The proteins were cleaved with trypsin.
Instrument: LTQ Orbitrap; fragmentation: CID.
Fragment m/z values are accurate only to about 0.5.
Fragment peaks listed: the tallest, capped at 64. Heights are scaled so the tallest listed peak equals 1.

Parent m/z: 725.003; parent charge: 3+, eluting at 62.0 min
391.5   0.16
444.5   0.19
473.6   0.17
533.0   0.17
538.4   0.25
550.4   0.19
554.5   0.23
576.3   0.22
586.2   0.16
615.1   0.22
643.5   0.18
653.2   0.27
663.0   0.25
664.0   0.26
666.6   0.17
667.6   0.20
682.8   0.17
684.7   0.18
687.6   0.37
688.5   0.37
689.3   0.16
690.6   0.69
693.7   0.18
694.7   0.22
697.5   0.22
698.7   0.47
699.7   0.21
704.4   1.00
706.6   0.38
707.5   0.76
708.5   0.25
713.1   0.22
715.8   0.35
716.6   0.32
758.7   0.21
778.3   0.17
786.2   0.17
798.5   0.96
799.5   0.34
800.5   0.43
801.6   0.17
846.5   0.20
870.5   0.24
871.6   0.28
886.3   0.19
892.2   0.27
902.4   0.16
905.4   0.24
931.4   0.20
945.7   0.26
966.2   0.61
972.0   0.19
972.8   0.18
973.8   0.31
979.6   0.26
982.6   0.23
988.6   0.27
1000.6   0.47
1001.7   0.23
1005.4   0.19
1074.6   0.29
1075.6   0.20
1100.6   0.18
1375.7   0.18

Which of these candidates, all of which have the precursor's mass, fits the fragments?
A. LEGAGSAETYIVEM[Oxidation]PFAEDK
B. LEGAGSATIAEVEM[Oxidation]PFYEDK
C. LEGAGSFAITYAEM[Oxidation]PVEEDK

It is B, LEGAGSATIAEVEM[Oxidation]PFYEDK.

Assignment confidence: very high
Identified fragments: y3 +EDK at 391.5, y4 +Y at 554.5, y6 +PF at 798.5, y7 +M[Oxidation] at 945.7, y7²⁺ at 473.6, y8 +E at 1074.6, y16²⁺ at 902.4, y18²⁺ +GA at 966.2, b9 at 800.5, b10 +A at 871.6, b11 +E at 1000.6, b12²⁺ +V at 550.4, b13²⁺ +E at 615.1, b14 +M[Oxidation] at 1375.7, b14²⁺ at 688.5, b17²⁺ +PFY at 892.2, b11-H2O at 982.6, y11²⁺ or b8 at 687.6, y6 iso1 at 799.5, b9 iso1 at 801.6, b11 iso1 at 1001.7, y8 iso1 at 1075.6